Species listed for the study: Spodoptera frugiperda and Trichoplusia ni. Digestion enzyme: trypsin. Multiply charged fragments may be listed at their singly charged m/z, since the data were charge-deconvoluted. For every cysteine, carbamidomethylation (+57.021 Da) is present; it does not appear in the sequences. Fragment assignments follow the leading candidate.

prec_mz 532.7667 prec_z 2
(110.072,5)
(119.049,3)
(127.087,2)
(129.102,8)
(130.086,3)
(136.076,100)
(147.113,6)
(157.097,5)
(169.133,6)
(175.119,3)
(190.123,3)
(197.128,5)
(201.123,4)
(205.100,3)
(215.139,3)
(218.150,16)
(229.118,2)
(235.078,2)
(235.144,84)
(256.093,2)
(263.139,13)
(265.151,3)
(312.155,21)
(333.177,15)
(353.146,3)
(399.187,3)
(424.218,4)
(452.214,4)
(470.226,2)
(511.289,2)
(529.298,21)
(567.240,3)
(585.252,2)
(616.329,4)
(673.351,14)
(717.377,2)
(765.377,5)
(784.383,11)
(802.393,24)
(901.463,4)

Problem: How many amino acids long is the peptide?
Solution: A total of 10 residues.

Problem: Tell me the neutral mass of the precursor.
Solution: The neutral mass is 1063.519 Da, from (m/z − 1.00728) × 2.

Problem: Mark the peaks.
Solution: 147.113 = y1 | 218.150 = y2 | 333.177 = y3 | 529.298 = y5 | 265.151 = y5²⁺ | 616.329 = y6 | 673.351 = y7 | 802.393 = y8 | 901.463 = y9 | 263.139 = b2 | 129.102 = y1-H2O | 130.086 = y1-NH3 | 201.123 = y2-NH3 | 511.289 = y5-H2O | 784.383 = y8-H2O | 235.144 = a2 | 169.133 = int(PV-CO) | 197.128 = int(PV) | 229.118 = int(VE) | 312.155 = int(PVD) | 399.187 = int(SPVD) | 136.076 = imm Y

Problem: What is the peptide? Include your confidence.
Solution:
* YVEGSPVDAK [firm]

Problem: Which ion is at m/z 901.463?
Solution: The ion at m/z 901.463 is y9, corresponding to the last 9 residues (VEGSPVDAK), charge 1+.

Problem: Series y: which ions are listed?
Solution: y1, y2, y3, y5, y6, y7, y8 and y9.

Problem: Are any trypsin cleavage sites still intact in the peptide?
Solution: Missed cleavages: none.